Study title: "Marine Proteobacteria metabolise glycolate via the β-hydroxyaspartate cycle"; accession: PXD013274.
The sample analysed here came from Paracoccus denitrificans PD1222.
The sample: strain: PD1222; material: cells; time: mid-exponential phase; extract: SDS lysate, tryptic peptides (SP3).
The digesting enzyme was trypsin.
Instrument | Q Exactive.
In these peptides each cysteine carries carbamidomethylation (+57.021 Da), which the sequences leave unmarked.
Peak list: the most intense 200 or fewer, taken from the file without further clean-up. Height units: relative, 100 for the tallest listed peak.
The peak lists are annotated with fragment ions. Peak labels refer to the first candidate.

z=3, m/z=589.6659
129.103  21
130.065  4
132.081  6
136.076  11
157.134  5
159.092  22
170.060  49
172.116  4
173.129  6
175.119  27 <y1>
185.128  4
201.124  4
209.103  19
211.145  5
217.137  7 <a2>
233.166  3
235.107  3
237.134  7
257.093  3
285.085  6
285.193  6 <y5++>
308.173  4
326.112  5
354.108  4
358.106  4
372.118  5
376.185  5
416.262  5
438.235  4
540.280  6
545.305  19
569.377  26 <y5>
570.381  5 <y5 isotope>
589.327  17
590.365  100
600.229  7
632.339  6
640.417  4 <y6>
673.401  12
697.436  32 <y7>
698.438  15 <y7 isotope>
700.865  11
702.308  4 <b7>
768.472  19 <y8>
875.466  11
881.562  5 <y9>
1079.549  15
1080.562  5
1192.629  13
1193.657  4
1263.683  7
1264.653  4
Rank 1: MLDAVGDLALAGAPLLAR
Assignment confidence: very likely, 90%
Close rivals: none
Modifications: none | Elemental formula: C78H135N21O23S | Precursor error: -0.1 ppm | Matched intensity: 25% | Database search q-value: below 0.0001 | Taxon: Paracoccus denitrificans | Observed mass: 1765.976 Da